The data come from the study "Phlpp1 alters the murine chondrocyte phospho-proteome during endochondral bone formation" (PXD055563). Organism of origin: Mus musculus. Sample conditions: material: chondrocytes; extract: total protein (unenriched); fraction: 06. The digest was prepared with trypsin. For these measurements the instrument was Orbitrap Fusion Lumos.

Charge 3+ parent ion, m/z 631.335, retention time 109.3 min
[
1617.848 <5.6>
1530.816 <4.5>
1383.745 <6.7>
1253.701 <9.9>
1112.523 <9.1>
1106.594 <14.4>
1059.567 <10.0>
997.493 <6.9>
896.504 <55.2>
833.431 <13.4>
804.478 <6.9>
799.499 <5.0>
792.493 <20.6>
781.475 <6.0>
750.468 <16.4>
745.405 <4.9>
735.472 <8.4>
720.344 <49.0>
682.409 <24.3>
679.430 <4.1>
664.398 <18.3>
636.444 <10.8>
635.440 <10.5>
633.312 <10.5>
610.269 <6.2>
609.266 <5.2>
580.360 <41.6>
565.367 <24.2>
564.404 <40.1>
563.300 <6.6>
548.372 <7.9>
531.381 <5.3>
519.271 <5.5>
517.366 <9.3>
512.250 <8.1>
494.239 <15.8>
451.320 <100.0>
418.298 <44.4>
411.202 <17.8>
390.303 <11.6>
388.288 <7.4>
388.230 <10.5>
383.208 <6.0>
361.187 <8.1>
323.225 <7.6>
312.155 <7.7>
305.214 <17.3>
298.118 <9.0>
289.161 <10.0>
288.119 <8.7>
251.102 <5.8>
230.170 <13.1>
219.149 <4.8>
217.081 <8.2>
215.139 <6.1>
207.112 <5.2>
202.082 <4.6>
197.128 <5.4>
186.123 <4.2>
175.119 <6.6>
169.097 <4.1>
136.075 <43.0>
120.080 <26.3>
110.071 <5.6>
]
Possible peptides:
1. [TMTpro]-LYTVDYLSNMVGGR (confidence 99%)
Elemental formula: C78[13C]7H135N19[15N]2O25S
Calculated monoisotopic mass: 1890.9834 Da
Bond coverage: 11 of 13
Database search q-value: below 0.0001
From protein: Bleomycin hydrolase (Blmh, Q8R016)
Protein positions: 283-296
Order not fixed by the main ion series: Y2-T3
Annotation:
- 136.075: imm. Y
- 175.119: y1
- 289.161: y3
- 305.214: cleaved tag
- 388.230: y4
- 390.303: a1
- 418.298: b1
- 519.271: y5
- 633.312: y6
- 664.398: b3-18
- 682.409: b3
- 720.344: y7
- 781.475: b4
- 833.431: y8
- 896.504: b5
- 1059.567: b6